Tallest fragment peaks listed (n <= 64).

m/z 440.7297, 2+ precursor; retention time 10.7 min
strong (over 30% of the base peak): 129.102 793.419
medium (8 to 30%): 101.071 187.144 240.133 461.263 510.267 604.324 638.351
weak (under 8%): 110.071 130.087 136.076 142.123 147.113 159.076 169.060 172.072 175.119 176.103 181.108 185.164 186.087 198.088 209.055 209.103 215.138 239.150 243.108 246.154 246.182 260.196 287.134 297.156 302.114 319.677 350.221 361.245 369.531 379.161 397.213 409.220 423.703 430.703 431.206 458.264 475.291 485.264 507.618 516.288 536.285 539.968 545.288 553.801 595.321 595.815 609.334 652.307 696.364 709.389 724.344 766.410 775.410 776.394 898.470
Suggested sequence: NGAYNTLK
Conf.: highly likely, 90%
Not ruled out: none in contention
Mods: none | Molecular formula: C38H61N11O13 | Mass error: -0.2 ppm | Share of listed intensity explained: 22% | Bond coverage: 7 of 7 | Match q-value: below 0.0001 | Organism: Akkermansia muciniphila | Residues whose order the peaks leave open: none
What each peak is:
129.102: y1-H2O
130.087: y1-NH3
136.076: imm. Y
147.113: y1
172.072: b2
243.108: b3
260.196: y2
319.677: y5^2
361.245: y3
458.264: y4-NH3
475.291: y4
638.351: y5
709.389: y6
766.410: y7

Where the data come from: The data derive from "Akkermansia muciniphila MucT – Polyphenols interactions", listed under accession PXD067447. The sample was sourced from Akkermansia muciniphila ATCC BAA-835. Sample conditions: strain: MucT (ATCC BAA-835); material: cells; medium: basal medium; treatment: vehicle control; time: 21 h. The protease here was trypsin. Fragmentation: HCD; instrument: Orbitrap Exploris 480.